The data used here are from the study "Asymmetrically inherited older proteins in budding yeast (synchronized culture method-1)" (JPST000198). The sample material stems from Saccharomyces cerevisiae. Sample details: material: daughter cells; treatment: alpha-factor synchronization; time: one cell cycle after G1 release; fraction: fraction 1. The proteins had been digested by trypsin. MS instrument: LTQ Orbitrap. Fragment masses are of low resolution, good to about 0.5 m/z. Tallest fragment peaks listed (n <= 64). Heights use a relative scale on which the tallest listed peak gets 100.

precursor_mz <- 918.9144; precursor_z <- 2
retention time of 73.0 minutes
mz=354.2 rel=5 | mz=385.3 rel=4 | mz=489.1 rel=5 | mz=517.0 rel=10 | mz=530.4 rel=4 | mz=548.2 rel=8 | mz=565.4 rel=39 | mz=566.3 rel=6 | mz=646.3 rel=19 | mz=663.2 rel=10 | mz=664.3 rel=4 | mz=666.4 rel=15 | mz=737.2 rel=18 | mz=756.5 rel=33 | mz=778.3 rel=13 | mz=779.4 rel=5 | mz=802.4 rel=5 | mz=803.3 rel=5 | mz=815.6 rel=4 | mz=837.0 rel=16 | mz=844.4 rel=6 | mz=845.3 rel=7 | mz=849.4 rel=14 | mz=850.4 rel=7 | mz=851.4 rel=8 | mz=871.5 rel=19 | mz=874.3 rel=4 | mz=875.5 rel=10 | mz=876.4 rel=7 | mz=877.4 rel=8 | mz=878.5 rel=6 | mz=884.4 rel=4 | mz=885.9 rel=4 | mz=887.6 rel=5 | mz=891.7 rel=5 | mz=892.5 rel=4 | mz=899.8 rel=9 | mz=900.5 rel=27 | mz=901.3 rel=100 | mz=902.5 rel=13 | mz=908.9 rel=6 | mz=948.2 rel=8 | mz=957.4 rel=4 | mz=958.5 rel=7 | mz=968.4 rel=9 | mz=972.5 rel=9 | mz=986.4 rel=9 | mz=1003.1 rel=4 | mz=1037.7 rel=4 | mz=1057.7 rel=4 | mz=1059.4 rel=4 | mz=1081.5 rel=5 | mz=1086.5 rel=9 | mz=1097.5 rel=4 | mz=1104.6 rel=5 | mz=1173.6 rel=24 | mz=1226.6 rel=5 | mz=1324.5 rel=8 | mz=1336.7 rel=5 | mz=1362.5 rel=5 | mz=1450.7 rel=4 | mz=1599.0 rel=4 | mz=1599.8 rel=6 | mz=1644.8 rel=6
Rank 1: EQENYSNTDPEELLR
Match probability: 0.99
Error: -1.7 ppm; Intensity explained: 22%; Backbone bonds with an ion: 8 of 14; Organism: Saccharomyces cerevisiae; Neutral mass: 1835.814 Da; Order not shown by the fragments: E1-E3, P10-E11, E12-R15
Marked peaks:
- 530.4: y4
- 756.5: y6
- 871.5: y7
- 972.5: y8
- 1086.5: y9
- 1173.6: y10
- 1336.7: y11
- 1450.7: y12
- 664.3: b5
- 1081.5: b9
- 646.3: b5-H2O
- 1644.8: b14-H2O